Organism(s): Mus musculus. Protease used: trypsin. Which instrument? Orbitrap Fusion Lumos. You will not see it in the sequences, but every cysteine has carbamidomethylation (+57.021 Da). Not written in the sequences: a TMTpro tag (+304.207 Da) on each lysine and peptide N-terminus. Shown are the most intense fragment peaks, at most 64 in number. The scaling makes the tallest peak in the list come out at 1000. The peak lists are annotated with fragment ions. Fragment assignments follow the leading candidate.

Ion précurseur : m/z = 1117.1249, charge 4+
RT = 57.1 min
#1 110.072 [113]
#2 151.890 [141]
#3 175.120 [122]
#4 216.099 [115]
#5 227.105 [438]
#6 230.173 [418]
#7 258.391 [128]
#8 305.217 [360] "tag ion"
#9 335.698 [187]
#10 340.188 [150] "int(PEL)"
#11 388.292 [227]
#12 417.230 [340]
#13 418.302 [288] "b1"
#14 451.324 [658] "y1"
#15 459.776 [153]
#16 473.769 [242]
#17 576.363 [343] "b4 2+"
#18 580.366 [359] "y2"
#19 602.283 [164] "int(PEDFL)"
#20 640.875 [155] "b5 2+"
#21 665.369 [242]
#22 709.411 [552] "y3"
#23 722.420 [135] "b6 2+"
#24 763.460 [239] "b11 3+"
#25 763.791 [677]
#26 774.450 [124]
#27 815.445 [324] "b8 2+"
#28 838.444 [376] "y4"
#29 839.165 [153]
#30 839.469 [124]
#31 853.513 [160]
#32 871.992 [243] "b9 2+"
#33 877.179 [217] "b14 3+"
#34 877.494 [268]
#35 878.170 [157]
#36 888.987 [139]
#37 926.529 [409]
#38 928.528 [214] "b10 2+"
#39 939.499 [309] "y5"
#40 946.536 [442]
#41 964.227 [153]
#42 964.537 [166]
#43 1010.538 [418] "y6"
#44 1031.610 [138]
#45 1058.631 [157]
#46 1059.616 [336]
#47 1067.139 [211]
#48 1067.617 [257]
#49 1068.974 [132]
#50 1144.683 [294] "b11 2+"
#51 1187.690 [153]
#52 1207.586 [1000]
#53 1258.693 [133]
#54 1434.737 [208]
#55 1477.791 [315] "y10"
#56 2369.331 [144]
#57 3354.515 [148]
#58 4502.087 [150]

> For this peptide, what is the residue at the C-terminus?
Lysine, written K.

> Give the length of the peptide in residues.
27 residues in total.

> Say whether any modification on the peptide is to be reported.
No, none to report.

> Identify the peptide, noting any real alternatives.
IKWDEYGEIIKPEDFLVPELQATEEEK
Confidence in the match: high